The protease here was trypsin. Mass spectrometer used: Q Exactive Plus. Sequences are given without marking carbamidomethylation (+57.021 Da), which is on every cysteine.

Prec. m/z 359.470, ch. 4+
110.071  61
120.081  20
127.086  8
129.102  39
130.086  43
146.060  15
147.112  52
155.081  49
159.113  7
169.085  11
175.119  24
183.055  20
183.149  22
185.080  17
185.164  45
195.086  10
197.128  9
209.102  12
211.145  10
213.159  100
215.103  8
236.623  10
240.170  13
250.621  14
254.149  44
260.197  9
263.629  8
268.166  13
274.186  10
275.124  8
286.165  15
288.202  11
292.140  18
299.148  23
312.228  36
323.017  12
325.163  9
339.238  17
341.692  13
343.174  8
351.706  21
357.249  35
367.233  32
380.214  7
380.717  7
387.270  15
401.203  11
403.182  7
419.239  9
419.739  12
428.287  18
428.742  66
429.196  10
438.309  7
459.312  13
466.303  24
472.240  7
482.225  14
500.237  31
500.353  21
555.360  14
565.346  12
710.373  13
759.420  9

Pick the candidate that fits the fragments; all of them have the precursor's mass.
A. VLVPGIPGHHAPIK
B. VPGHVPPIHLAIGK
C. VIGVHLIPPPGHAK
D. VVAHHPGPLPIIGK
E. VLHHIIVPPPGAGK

A fits best.

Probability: 0.99
Peak annotations: b2 213.159 | y8²⁺ 428.742 | Imm-H 110.071 | y1 147.112 | internal-PG 155.081 | a2 185.164 | internal-VPG 254.149 | y1-NH3 130.086 | y1-H2O 129.102 | b3 312.228 | y3 357.249 | internal-LVPG 367.233 | internal-PGHHA 500.237 | b5 466.303 | internal-IP-CO 183.149 | y6²⁺ 351.706 | y4 428.287 | internal-PGH 292.140 | y3-H2O 339.238 | y8³⁺ 286.165 | internal-PGI 268.166 | y5 565.346 | internal-HA 209.102 | internal-PGHH 429.196 | internal-IP 211.145 | internal-GH 195.086 | internal-HAPI 419.239 | y2 260.197 | y7 759.420 | internal-VP 197.128 | internal-HH 275.124 | internal-PG-CO 127.086 | internal-GHHA 403.182 | a5 438.309 | y7²⁺ 380.214